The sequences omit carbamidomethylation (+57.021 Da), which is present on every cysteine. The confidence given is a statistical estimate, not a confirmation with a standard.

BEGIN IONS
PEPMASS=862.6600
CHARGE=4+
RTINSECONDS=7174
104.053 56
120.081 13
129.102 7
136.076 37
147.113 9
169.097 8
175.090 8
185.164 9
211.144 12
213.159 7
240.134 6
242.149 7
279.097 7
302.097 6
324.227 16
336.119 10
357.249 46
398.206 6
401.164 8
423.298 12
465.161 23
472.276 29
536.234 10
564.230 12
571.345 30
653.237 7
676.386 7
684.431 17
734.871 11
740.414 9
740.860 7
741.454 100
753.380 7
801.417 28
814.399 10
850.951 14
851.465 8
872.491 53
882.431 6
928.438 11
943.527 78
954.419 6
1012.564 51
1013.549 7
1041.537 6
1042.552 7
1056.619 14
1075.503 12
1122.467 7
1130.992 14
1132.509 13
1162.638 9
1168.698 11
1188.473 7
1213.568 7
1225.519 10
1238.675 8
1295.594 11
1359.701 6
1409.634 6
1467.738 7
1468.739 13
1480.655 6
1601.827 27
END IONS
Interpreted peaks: y1 +K 147.113, y3 +PL 357.249, y4 +D 472.276, y5 +V 571.345, y6 +I 684.431, y7 +G 741.454, y8 +M 872.491, y9 +A 943.527, y10 +I 1056.619, y13 +GDM 1359.701, b2 +VL 213.159, b7 814.399, b8 +N 928.438, b9 +F 1075.503, b11 +GY 1295.594, b12 +N 1409.634, b13 +A 1480.655, b20 2+ 1130.992, y1-H2O 129.102, y14-NH3 2+ 753.380, b17-H2O 2+ 954.419, b20-NH3 2+ 1122.467, a2 185.164, internal-PL 211.144, internal-YGD 336.119, internal-EYGD 465.161, imm(M) 104.053, imm(F) 120.081, imm(Y) 136.076
Candidate peptides:
* VLDKNEDNFGYNAQTSEYGDMIAMGIVDPLK (prob. 0.99)
Chemical formula: C150H231N37O52S2
Calculated mass: 3446.6010 Da
Precursor error: +2.9 ppm
Intensity explained: 63%
Neutral mass: 3446.611 Da
Order taken from the database: V1-L2, D3-D7, G10-Y11, Q14-Y18, G19-D20, P29-L30

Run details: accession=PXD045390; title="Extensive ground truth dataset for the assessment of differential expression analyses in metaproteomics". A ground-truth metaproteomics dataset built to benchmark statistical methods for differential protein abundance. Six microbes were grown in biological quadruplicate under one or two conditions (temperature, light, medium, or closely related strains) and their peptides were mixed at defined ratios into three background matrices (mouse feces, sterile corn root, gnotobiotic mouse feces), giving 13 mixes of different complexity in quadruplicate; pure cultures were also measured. Proteolysis: trypsin. Instrument: Orbitrap Exploris 480, HCD.